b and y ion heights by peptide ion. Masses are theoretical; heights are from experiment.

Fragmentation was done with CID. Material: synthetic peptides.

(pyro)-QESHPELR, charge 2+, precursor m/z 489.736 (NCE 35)
```text
175.119 Th, 20 y1+
288.203 Th, 270 y2+
326.182 Th, 60 y5++
369.698 Th, 70 y6++
417.246 Th, 30 y3+
465.173 Th, 480 b4+
514.298 Th, 999 y4+
691.268 Th, 180 b6+
804.352 Th, 30 b7+
```

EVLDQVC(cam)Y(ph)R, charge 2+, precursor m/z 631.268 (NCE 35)
```text
229.118 Th, 130 b2+
339.127 Th, 30 y4++
342.202 Th, 40 b3+
403.157 Th, 40 y5++
418.149 Th, 190 y2+
457.229 Th, 80 b4+
460.670 Th, 310 y6++
517.212 Th, 969 y7++
566.746 Th, 410 y8++
578.179 Th, 999 y3+
585.288 Th, 70 b5+
677.248 Th, 569 y4+
684.356 Th, 130 b6+
805.306 Th, 130 y5+
844.387 Th, 40 b7+
920.333 Th, 599 y6+
1033.417 Th, 200 y7+
1087.417 Th, 20 b8+
1132.486 Th, 20 y8+
```

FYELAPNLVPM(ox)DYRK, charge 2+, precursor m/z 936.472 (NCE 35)
```text
311.139 Th, 40 b2+
440.182 Th, 70 b3+
466.277 Th, 120 y3+
553.266 Th, 50 b4+
581.304 Th, 20 y4+
624.303 Th, 190 b5+
660.342 Th, 40 y11++
716.884 Th, 70 y12++
781.406 Th, 60 y13++
825.392 Th, 819 y6+
835.398 Th, 20 b7+
862.937 Th, 50 y14++
924.461 Th, 140 y7+
948.483 Th, 40 b8+
1037.545 Th, 30 y8+
1047.551 Th, 270 b9+
1144.604 Th, 10 b10+
1151.588 Th, 30 y9+
1248.641 Th, 999 y10+
1319.678 Th, 130 y11+
1406.666 Th, 40 b12+
1432.762 Th, 30 y12+
1561.804 Th, 10 y13+
```

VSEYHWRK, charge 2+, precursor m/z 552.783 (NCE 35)
```text
187.108 Th, 30 b2+
303.214 Th, 70 y2+
313.680 Th, 70 y4++
316.150 Th, 40 b3+
395.211 Th, 290 y5++
459.733 Th, 240 y6++
479.214 Th, 250 b4+
489.293 Th, 999 y3+
503.249 Th, 809 y7++
616.273 Th, 150 b5+
626.352 Th, 410 y4+
789.415 Th, 240 y5+
802.352 Th, 60 b6+
918.458 Th, 100 y6+
958.453 Th, 80 b7+
1005.490 Th, 40 y7+
```

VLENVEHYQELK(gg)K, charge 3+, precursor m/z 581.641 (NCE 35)
```text
213.160 Th, 50 b2+
502.335 Th, 20 y3+
530.283 Th, 20 y7++
555.314 Th, 10 b5+
556.772 Th, 20 b9++
594.804 Th, 60 y8++
621.293 Th, 10 b10++
631.377 Th, 20 y4+
644.338 Th, 30 y9++
701.360 Th, 90 y10++
765.881 Th, 999 y11++
822.423 Th, 150 y12++
```

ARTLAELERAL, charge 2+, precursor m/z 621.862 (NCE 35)
```text
228.146 Th, 91 b2+
301.187 Th, 15 y5++
321.682 Th, 30 b6++
329.193 Th, 30 b3+
359.240 Th, 318 y3+
442.277 Th, 76 b4+
488.283 Th, 121 y4+
508.293 Th, 15 y9++
513.314 Th, 136 b5+
520.796 Th, 999 b9++
556.315 Th, 272 b10++
586.343 Th, 45 y10++
601.367 Th, 530 y5+
642.357 Th, 530 b6+
730.409 Th, 227 y6+
755.441 Th, 242 b7+
801.446 Th, 363 y7+
884.484 Th, 515 b8+
914.531 Th, 212 y8+
1015.578 Th, 484 y9+
```

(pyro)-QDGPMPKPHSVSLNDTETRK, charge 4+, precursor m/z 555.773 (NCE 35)
```text
202.634 Th, 40 y3++
212.122 Th, 20 y5+++
227.066 Th, 110 b2+
267.156 Th, 20 y4++
284.088 Th, 30 b3+
288.479 Th, 30 y7+++
303.214 Th, 40 y2+
317.680 Th, 769 y5++
324.485 Th, 60 b9+++
326.173 Th, 30 y8+++
353.496 Th, 230 b10+++
355.184 Th, 40 y9+++
369.168 Th, 40 b7++
375.193 Th, 120 y6++
381.140 Th, 400 b4+
386.518 Th, 50 b11+++
388.207 Th, 40 y10+++
404.262 Th, 450 y3+
415.529 Th, 70 b12+++
417.218 Th, 20 y11+++
432.215 Th, 180 y7++
453.224 Th, 50 b13+++
462.904 Th, 190 y12+++
486.224 Th, 350 b9++
488.757 Th, 160 y8++
491.238 Th, 150 b14+++
495.255 Th, 430 y13+++
512.181 Th, 180 b5+
529.740 Th, 390 b10++
532.273 Th, 450 y9++
533.304 Th, 609 y4+
537.953 Th, 480 y14+++
563.263 Th, 50 b16+++
570.304 Th, 839 y15+++
579.274 Th, 90 b11++
581.807 Th, 150 y10++
606.277 Th, 60 b17+++
609.234 Th, 70 b6+
613.984 Th, 529 y16+++
622.790 Th, 240 b12++
625.323 Th, 609 y11++
634.352 Th, 270 y5+
639.960 Th, 50 b18+++
646.335 Th, 150 y17+++
665.342 Th, 140 y18+++
679.332 Th, 300 b13++
691.993 Th, 210 b19+++
693.852 Th, 160 y12++
736.354 Th, 699 b14++
737.329 Th, 270 b7+
742.379 Th, 789 y13++
749.379 Th, 200 y6+
793.867 Th, 999 b15++
806.426 Th, 20 y14++
834.381 Th, 40 b8+
844.391 Th, 70 b16++
854.952 Th, 50 y15++
863.422 Th, 60 y7+
908.912 Th, 20 b17++
920.473 Th, 20 y16++
971.440 Th, 50 b9+
976.506 Th, 20 y8+
1058.472 Th, 20 b10+
1063.538 Th, 30 y9+
1157.541 Th, 20 b11+
1249.638 Th, 10 y11+
```